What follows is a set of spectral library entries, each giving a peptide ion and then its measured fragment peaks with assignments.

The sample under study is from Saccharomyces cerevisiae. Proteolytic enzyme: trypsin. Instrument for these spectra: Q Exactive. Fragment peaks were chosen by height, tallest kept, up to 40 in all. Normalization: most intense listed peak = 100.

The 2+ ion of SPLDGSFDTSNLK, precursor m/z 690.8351
• Peak: 110.071 / 8
• Peak: 120.081 / 14 immonium F
• Peak: 129.102 / 25 y1-18
• Peak: 130.086 / 8 y1-17
• Peak: 136.075 / 12
• Peak: 147.112 / 34 y1
• Peak: 157.096 / 66 a2
• Peak: 158.964 / 14
• Peak: 175.119 / 9
• Peak: 183.149 / 46 int. PL-28
• Peak: 185.091 / 63 b2
• Peak: 187.143 / 39
• Peak: 211.143 / 26 int. PL
• Peak: 215.138 / 30
• Peak: 251.151 / 7
• Peak: 260.196 / 10 y2
• Peak: 280.163 / 10 b3-18
• Peak: 298.175 / 14 b3
• Peak: 326.170 / 20 int. PLD
• Peak: 374.242 / 9 y3
• Peak: 413.201 / 9 b4
• Peak: 422.239 / 8
• Peak: 446.203 / 8
• Peak: 562.317 / 36 y5
• Peak: 677.340 / 21 y6
• Peak: 824.413 / 25 y7
• Peak: 968.458 / 53 y9
• Peak: 1083.489 / 100 y10
• Peak: 1196.564 / 44 y11
Match confidence: almost certain

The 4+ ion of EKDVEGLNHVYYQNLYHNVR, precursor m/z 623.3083
• Peak: 175.118 / 21 y1
• Peak: 187.107 / 41 int. DV-28
• Peak: 187.143 / 21
• Peak: 201.123 / 13
• Peak: 215.101 / 11 int. DV
• Peak: 219.112 / 12
• Peak: 222.122 / 11
• Peak: 240.133 / 47 b2-18
• Peak: 252.108 / 10 int. NH
• Peak: 263.147 / 24 y4(2+)
• Peak: 292.128 / 10 int. YQ
• Peak: 299.138 / 12
• Peak: 304.164 / 16
• Peak: 310.175 / 15
• Peak: 355.160 / 25 b3-18
• Peak: 355.233 / 16
• Peak: 373.170 / 10 b3
• Peak: 386.170 / 12
• Peak: 388.229 / 31 y3
• Peak: 525.288 / 93 y4
• Peak: 543.320 / 9
• Peak: 583.272 / 10 b5-18
• Peak: 630.983 / 10
• Peak: 654.266 / 11
• Peak: 685.333 / 21 y10(2+)
• Peak: 688.351 / 100 y5
• Peak: 707.393 / 51
• Peak: 734.867 / 10 y11(2+)
• Peak: 778.434 / 16
• Peak: 801.329 / 13
• Peak: 801.435 / 19 y6
• Peak: 891.509 / 11
• Peak: 915.479 / 34 y7
• Peak: 916.368 / 23
• Peak: 916.461 / 27
• Peak: 1027.491 / 11
• Peak: 1029.510 / 14
• Peak: 1043.534 / 17 y8
• Peak: 1206.595 / 11 y9
• Peak: 1369.660 / 16 y10
Match confidence: almost certain

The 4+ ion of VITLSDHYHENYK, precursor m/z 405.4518
• Peak: 120.080 / 48
• Peak: 129.102 / 50 y1-18
• Peak: 130.086 / 17 y1-17
• Peak: 136.075 / 18 immonium Y
• Peak: 141.101 / 10
• Peak: 143.117 / 8
• Peak: 147.112 / 25 y1
• Peak: 169.096 / 9
• Peak: 169.133 / 9
• Peak: 173.128 / 14
• Peak: 175.118 / 26
• Peak: 185.164 / 38 a2
• Peak: 186.123 / 50
• Peak: 187.143 / 82
• Peak: 201.122 / 10
• Peak: 206.099 / 18
• Peak: 214.117 / 14
• Peak: 215.137 / 16
• Peak: 251.120 / 71
• Peak: 288.201 / 100
• Peak: 310.174 / 8 y2
• Peak: 387.185 / 9
• Peak: 403.229 / 24
• Peak: 409.217 / 9
• Peak: 424.218 / 9 y3
• Peak: 495.719 / 13 y7(2+)
• Peak: 514.258 / 14
• Peak: 531.286 / 78
• Peak: 546.277 / 20
• Peak: 550.294 / 14
• Peak: 553.253 / 14 y4
• Peak: 596.751 / 17 y9(2+)
• Peak: 597.260 / 13
• Peak: 653.295 / 15 y10(2+)
• Peak: 674.333 / 17
• Peak: 678.353 / 70
• Peak: 690.319 / 17 y5
• Peak: 787.409 / 20
• Peak: 797.406 / 12
• Peak: 853.377 / 15 y6
Match confidence: almost certain

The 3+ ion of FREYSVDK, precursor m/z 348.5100
• Peak: 74.061 / 9 y1(2+)
• Peak: 84.045 / 13 immonium E-18
• Peak: 84.081 / 64 immonium K-17
• Peak: 86.097 / 100
• Peak: 87.056 / 7
• Peak: 88.040 / 11 immonium D
• Peak: 102.055 / 14 immonium E
• Peak: 107.049 / 6
• Peak: 110.071 / 13
• Peak: 112.087 / 7 immonium R-17
• Peak: 120.081 / 82 immonium F
• Peak: 129.102 / 55 y1-18
• Peak: 130.086 / 27 y1-17
• Peak: 136.075 / 55 immonium Y
• Peak: 141.102 / 7
• Peak: 146.059 / 15
• Peak: 147.112 / 52 y1
• Peak: 175.119 / 33
• Peak: 186.123 / 12
• Peak: 187.143 / 20
• Peak: 199.180 / 11
• Peak: 201.122 / 8
• Peak: 204.134 / 10
• Peak: 217.081 / 16
• Peak: 234.144 / 43
• Peak: 262.138 / 20 y2
• Peak: 275.170 / 6
• Peak: 284.646 / 7
• Peak: 287.148 / 7 b2-17
• Peak: 288.202 / 10
• Peak: 301.690 / 10
• Peak: 304.175 / 7 b2
• Peak: 318.661 / 8
• Peak: 359.201 / 7
• Peak: 416.716 / 14
• Peak: 421.215 / 7
• Peak: 433.220 / 15 b3
• Peak: 438.232 / 7
• Peak: 448.237 / 9 y4
• Peak: 451.265 / 26
Match confidence: almost certain